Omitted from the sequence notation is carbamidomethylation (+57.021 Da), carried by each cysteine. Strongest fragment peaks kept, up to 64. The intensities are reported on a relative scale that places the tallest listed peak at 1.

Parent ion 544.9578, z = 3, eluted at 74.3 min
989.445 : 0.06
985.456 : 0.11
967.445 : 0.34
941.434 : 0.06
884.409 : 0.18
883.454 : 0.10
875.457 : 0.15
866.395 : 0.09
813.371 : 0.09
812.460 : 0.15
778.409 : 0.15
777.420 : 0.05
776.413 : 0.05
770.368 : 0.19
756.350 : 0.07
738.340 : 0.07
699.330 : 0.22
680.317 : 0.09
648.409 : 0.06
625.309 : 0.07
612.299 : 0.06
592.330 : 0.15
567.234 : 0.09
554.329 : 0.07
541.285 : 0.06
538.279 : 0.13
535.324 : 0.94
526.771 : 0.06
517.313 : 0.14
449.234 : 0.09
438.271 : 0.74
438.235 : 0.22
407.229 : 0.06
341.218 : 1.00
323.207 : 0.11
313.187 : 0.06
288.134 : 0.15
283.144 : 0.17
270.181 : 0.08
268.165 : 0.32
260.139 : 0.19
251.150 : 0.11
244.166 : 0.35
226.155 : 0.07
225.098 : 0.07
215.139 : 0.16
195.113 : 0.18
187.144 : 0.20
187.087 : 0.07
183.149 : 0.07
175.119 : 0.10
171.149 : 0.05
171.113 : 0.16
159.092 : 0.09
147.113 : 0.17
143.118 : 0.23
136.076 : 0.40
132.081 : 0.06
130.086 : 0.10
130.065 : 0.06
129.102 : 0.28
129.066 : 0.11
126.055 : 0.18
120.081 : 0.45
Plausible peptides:
- TWLHSMGATLPPPPK: confident, 99%
Elemental formula: C76H117N19O19S | Calculated mass: 1631.8494 Da | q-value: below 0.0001 | Protein: ST13 Hsp70 interacting protein (st13, A0A8C4EGS5) | Species: Dicentrarchus labrax | Neutral mass: 1631.852 Da | Residues the ladder does not order: T1-W2, L3-H4
Marked peaks: 129.066 is int(GA), 129.102 is y(1)-18, 130.086 is y(1)-17, 147.113 is y(1), 159.092 is W immonium, 171.113 is y(3)(2+), 187.144 is int(TL-28), 195.113 is int(PP), 215.139 is int(TL), 225.098 is int(HS), 226.155 is y(2)-18, 244.166 is y(2), 251.150 is int(LH), 260.139 is a(2), 268.165 is y(5)(2+), 288.134 is b(2), 323.207 is y(3)-18, 341.218 is y(3), 438.271 is y(4), 535.324 is y(5), 538.279 is b(4), 625.309 is b(5), 648.409 is y(6), 738.340 is b(6)-18, 756.350 is b(6), 813.371 is b(7), 866.395 is b(8)-18, 884.409 is b(8), 967.445 is b(9)-18, 985.456 is b(9)

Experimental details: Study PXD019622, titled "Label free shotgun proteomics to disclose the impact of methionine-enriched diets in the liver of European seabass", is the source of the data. Sample origin: Dicentrarchus labrax. Sample conditions: material: liver; time: 85 days of feeding. Digestion enzyme: trypsin. The spectra were recorded on Q Exactive.